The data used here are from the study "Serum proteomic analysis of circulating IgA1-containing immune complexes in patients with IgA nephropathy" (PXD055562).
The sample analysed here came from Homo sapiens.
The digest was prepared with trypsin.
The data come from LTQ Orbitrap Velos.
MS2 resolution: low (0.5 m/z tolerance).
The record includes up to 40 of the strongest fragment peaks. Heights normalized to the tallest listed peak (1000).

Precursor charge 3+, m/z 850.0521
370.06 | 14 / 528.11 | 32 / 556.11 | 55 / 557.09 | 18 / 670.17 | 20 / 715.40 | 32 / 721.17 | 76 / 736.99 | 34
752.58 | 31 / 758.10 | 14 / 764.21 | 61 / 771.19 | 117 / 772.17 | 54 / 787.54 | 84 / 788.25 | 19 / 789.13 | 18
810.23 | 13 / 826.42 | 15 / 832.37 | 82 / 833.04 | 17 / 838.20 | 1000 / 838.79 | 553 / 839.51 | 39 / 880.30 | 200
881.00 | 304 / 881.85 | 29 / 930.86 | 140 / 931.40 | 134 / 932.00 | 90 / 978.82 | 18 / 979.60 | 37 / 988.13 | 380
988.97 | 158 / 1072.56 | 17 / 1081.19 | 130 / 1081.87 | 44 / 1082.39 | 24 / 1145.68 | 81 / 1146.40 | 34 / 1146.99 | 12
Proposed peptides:
- EEEWNTGETYTCVVAHEALPNR - highly likely
Modified residues: none
Formula: C109H162N30O39S
Precursor mass error: +0.3 ppm
Backbone bonds with an ion: 8 of 21
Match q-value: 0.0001
Species: Homo sapiens
Cleavage: one end was not made by the enzyme
Ion assignments:
- b4-H2O, 556.11
- b4-H2O iso1, 557.09
- b5-H2O, 670.17
- y19^3+, 721.17
- y13^2+, 736.99
- y20^3+, 764.21
- b6-H2O, 771.19
- b6-H2O iso1, 772.17
- y14^2+, 787.54
- y16^2+, 880.30
- y17^2+, 930.86
- y18^2+, 988.13
- y19^2+, 1081.19
- b19^2+, 1081.87
- y20^2+, 1145.68